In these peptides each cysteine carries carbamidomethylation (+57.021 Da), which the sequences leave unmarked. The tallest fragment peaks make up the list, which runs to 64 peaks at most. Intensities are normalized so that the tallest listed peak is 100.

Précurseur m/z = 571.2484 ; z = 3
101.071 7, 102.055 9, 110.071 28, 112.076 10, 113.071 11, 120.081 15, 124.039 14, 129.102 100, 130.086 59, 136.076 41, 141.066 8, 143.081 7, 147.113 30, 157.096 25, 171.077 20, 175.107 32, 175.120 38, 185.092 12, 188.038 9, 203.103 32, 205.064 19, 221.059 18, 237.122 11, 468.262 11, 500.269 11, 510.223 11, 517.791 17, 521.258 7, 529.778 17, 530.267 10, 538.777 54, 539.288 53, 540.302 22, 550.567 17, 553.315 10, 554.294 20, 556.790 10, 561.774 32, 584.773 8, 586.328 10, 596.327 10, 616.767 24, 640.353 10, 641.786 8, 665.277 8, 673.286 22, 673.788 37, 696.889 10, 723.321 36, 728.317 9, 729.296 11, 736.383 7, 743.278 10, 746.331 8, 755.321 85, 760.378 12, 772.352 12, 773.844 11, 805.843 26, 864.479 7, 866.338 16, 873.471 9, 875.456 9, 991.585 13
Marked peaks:
- 129.102: y(1)-H2O
- 755.321: y(12)++
- 130.086: y(1)-NH3
- 136.076: immonium Y
- 673.788: y(11)++
- 723.321: y(12)-CH4SO++
- 203.103: b(2)
- 175.107: a(2)
- 147.113: y(1)
- 805.843: y(13)++
- 616.767: y(10)++
- 673.286: y(5)
- 185.092: b(2)-H2O
- 772.352: y(6)
- 510.223: y(4)
- 773.844: y(13)-CH4SO++
- 102.055: immonium E
- 665.277: y(11)-NH3++
- 641.786: y(11)-CH4SO++
Suggested sequence: TTYNCGDKVYSM(ox)EK 0.99
Elemental formula: C71H110N18O27S2
Organism: Parabacteroides distasonis
Neutral mass: 1710.723 Da

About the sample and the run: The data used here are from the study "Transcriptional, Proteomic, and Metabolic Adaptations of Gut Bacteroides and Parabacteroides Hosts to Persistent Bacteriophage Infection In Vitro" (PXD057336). Peptides were generated by digestion with trypsin. The spectra come from Orbitrap Exploris 480, and fragmentation was by HCD.